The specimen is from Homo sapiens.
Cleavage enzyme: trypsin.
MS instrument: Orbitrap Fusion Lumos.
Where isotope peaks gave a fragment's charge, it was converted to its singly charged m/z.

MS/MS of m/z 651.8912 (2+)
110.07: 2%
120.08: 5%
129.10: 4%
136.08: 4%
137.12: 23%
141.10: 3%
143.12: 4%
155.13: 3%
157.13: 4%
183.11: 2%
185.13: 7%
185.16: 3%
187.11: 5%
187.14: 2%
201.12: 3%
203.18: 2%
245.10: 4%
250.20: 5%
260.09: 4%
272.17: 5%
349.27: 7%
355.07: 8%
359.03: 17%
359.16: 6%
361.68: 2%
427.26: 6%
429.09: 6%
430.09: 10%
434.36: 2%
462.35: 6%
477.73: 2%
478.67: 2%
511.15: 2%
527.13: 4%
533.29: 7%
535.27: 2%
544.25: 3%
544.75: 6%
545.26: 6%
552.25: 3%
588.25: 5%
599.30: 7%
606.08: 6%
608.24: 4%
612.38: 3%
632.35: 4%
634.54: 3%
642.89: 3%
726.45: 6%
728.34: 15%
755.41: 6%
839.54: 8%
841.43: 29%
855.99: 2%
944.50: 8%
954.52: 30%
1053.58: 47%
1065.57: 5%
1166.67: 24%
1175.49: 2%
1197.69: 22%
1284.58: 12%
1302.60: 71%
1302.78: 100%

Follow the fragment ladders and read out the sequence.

The neutral mass is 1301.768 Da for the 2+ precursor at m/z 651.8912.

The y ladder begins at 19.018 (water plus a proton) and is read from the C-terminus:
y1 185.13: +166.11 = R(+10.01)
y3 427.26: +242.13 = possibly E + L/I, or K + N (order not shown)
y5 599.30: +172.04 = possibly D + G (order not shown)
y6 728.34: +129.04 = E
y7 841.43: +113.09 = L/I
y8 954.52: +113.09 = L/I
y9 1053.58: +99.06 = V
y10 1166.67: +113.09 = L/I
From: last y ion; to: whole peptide (MH+); difference: 136.11 = K(+8.01)

Reading the b ions from the N-terminus, with a proton (1.007) as the start:
b? 250.20: +249.19 = a gap, not read here
b? 349.27: +99.07 = V
b? 462.35: +113.08 = L/I

From these steps alone: K[Label:13C(6)15N(2)]LVLLE{172.04}{242.13}R[Label:13C(6)15N(4)]. L is written for L/I.

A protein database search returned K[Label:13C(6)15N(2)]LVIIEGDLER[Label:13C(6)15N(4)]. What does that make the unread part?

The gap of 172.04 is GD, calculated 172.048.
The gap of 242.13 is LE, calculated 242.127.
The whole peptide comes to 1301.767 Da, against 1301.768 measured.

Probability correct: 99%
Ions assigned:
- 185.13: y1
- 427.26: y3
- 599.30: y5
- 728.34: y6
- 841.43: y7
- 954.52: y8
- 1053.58: y9
- 1166.67: y10
- 250.20: b2
- 349.27: b3
- 462.35: b4
- 434.36: a4
- 642.89: precursor-H2O(2+)
- 1302.78: precursor